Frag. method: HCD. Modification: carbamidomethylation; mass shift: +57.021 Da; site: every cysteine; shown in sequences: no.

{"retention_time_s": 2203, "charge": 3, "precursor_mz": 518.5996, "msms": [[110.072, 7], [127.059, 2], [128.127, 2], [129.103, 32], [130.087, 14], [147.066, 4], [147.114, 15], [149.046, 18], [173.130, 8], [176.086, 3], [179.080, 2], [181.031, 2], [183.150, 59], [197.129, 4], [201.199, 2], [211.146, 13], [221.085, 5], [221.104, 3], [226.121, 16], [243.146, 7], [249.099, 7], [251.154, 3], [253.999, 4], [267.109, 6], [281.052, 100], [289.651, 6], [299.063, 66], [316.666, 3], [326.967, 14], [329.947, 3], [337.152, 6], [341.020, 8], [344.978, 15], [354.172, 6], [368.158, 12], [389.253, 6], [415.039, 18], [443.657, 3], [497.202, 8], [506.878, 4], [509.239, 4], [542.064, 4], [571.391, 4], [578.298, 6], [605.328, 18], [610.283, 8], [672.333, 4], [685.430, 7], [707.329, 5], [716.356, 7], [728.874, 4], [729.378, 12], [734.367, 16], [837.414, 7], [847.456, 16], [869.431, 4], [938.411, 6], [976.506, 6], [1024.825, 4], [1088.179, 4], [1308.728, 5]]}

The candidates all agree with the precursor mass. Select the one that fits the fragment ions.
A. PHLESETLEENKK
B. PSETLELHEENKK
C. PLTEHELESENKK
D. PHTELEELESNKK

C, sequence PLTEHELESENKK. Matched b and y ions by option: 3 for A, 3 for B, 13 for C and 10 for D.

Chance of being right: 99%
Matched peaks:
Imm-H 110.072
y(1)-H2O 129.103
y(1)-NH3 130.087
y(1) 147.114
a(2) 183.150
b(2) 211.146
b(5)²⁺ 289.651
b(6)²⁺ 354.172
int TEH 368.158
y(3) 389.253
int TEHE 497.202
int EHEL 509.239
b(5) 578.298
y(5) 605.328
y(11)²⁺ 672.333
b(6) 707.329
y(6)-H2O 716.356
y(12)²⁺ 728.874
y(6) 734.367
y(7) 847.456
y(8) 976.506